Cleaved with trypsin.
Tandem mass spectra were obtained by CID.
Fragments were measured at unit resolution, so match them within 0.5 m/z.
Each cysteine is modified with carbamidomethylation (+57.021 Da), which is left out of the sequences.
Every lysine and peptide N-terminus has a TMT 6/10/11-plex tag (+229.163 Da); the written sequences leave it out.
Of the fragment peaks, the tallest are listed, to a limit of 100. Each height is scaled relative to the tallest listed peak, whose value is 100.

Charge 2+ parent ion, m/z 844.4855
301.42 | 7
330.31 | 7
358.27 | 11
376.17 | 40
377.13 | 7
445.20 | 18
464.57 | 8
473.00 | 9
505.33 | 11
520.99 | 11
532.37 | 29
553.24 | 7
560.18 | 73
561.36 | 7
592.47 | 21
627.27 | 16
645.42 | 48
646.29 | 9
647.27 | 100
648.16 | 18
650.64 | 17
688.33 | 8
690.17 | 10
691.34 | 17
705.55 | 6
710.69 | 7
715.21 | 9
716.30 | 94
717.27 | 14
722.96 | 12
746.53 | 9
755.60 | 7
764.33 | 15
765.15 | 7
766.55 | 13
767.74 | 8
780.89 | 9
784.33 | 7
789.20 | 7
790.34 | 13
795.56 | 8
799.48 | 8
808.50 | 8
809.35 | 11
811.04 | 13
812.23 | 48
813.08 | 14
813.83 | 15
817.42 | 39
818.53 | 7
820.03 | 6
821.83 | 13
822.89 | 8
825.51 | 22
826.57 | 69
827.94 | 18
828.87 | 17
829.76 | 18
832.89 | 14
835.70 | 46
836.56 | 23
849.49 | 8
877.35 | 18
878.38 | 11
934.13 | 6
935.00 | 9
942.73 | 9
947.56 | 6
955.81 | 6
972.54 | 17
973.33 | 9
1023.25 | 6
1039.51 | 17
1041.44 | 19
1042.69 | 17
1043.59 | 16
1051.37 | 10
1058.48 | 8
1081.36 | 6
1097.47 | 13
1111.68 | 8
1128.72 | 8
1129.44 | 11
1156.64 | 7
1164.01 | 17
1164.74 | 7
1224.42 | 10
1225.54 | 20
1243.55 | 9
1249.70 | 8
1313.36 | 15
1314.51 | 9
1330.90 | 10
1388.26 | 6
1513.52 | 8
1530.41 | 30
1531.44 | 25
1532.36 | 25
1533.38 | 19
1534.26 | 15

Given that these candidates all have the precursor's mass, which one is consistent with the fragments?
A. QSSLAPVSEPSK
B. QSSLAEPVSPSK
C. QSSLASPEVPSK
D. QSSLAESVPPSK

Answer: B

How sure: 0.99
Peaks accounted for:
- 376.17: y1
- 560.18: y3
- 647.27: y4
- 972.54: y7
- 1156.64: y9
- 1243.55: y10
- 445.20: b2
- 645.42: b4
- 716.30: b5
- 1041.44: b8
- 1225.54: b10
- 627.27: b4-H2O
- 688.33: a5
- 835.70: precursor-H2O++
- 377.13: y1 isotope
- 561.36: y3 isotope
- 646.29: b4 isotope
- 648.16: y4 isotope
- 717.27: b5 isotope